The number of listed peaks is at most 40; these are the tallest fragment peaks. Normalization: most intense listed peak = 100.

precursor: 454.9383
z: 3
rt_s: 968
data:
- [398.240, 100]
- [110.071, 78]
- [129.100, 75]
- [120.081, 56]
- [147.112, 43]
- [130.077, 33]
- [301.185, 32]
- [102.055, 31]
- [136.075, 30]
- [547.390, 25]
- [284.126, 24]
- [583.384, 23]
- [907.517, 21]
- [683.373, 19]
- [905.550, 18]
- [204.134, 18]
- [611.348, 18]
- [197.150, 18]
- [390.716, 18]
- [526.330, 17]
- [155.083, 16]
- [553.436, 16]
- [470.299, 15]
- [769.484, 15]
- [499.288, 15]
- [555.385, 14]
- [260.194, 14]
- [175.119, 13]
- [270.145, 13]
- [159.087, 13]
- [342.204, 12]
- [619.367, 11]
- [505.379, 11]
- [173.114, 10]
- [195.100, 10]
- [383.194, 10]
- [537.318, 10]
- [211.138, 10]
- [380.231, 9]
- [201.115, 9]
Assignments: 147.11 (y1) | 204.13 (y2) | 301.19 (y3) | 398.24 (y4) | 683.37 (y7) | 390.72 (y8^2) | 470.30 (b4) | 583.38 (b5) | 380.23 (y4-H2O) | 555.39 (a5) | 284.13 (int(PGE)) | 342.20 (int(IVE)) | 383.19 (int(PGEV)) | 102.06 (immonium E)
Ranked matches:
* KIVEIPGEVPPGK (prob. 99%)
Mods: none
Chemical formula: C63H107N15O18
Calculated monoisotopic mass: 1361.7919 Da
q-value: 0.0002
Neutral mass: 1361.793 Da
Residues whose order the peaks leave open: K1-E4, G7-V9

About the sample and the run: Peptides were produced with trypsin as the protease.